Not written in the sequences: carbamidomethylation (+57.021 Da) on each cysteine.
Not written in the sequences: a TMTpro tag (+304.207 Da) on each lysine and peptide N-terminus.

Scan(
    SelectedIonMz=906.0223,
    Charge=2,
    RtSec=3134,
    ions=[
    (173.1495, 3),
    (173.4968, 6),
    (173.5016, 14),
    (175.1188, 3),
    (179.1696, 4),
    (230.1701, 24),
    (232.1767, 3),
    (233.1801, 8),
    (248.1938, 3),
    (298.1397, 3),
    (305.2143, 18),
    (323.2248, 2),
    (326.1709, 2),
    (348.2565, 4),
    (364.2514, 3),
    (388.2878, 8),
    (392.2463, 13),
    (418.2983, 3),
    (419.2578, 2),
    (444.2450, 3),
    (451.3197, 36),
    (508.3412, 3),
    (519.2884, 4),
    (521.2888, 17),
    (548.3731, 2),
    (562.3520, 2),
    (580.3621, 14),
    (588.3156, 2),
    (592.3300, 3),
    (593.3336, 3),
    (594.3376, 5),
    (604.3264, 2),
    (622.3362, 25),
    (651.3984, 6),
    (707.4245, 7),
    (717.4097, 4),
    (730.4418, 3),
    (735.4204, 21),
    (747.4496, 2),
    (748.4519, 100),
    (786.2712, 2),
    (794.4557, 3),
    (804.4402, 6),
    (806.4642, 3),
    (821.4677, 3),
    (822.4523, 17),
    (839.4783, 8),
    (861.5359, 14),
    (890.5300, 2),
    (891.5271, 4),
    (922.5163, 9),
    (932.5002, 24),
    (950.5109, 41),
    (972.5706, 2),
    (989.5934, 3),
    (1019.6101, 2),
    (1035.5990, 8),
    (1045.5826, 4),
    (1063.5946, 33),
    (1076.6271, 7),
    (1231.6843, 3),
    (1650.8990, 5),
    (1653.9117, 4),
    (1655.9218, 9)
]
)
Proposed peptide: SETLSQLPAEK
Confidence: 0.99
Modifications: only the fixed ones | Bond coverage: 10 of 10 | Source protein: Human immunodeficiency virus type I enhancer-binding protein 2 homolog (Hivep2, Q00900) | Residues: 921-931 | Species: Rattus norvegicus | Neutral mass: 1810.030 Da
What each peak is:
y1 451.3197
y2 580.3621
y3 651.3984
y4 748.4519
y5 861.5359
y6 989.5934
y7 1076.6271
b1 392.2463
b2 521.2888
b3 622.3362
b4 735.4204
b5 822.4523
b6 950.5109
b7 1063.5946
b9 1231.6843
y2-H2O 562.3520
y4-H2O 730.4418
y6-NH3 972.5706
b3-H2O 604.3264
b4-H2O 717.4097
b5-H2O 804.4402
b6-H2O 932.5002
b7-H2O 1045.5826
a1 364.2514
a3 594.3376
a4 707.4245
a5 794.4557
a6 922.5163
a7 1035.5990
PAE internal 298.1397
intact tag 305.2143

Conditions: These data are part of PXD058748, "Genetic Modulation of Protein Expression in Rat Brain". Material from Rattus norvegicus was analysed. Protein digestion was performed with trypsin. Fragmentation: HCD; instrument: Orbitrap Fusion.